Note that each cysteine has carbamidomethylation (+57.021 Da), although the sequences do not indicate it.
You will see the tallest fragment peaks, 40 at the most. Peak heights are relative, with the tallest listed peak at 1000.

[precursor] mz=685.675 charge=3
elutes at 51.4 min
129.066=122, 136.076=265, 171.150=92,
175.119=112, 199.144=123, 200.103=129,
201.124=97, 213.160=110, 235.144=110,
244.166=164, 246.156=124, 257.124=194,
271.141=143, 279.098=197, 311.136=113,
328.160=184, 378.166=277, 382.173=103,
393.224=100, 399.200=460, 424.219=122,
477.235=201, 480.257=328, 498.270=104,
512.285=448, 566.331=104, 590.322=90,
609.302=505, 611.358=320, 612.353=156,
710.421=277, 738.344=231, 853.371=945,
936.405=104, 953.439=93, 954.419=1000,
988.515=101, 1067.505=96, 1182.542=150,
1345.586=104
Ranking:
1) GAQAAIVVYDITN[+0.9840]EESFAR | high
Elemental formula: C90H139N23O32; Bond coverage: 17 of 18; Source protein: Ras-related protein Rab-5A (RAB5A, P20339); Observed mass: 2054.003 Da; Order not shown by the fragments: G1-A2
Ions assigned: 129.066 b2, 136.076 immonium Y, 171.150 int. VV-CO, 175.119 y1, 199.144 int. VV, 200.103 int. AQ, 213.160 int. IV, 246.156 y2, 257.124 b3, 271.141 int. AQA, 279.098 int. YD, 311.136 b4-NH3, 328.160 b4, 378.166 int. VYD, 382.173 b5-NH3, 393.224 y3, 399.200 b5, 477.235 int. VVYD, 480.257 y4, 512.285 b6, 609.302 y5, 611.358 b7, 710.421 b8, 738.344 y6, 853.371 y7, 936.405 y8-H2O, 954.419 y8, 988.515 b10, 1067.505 y9, 1182.542 y10, 1345.586 y11

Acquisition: This sample is of Homo sapiens origin. The digesting enzyme was trypsin. Peptides were fragmented with HCD.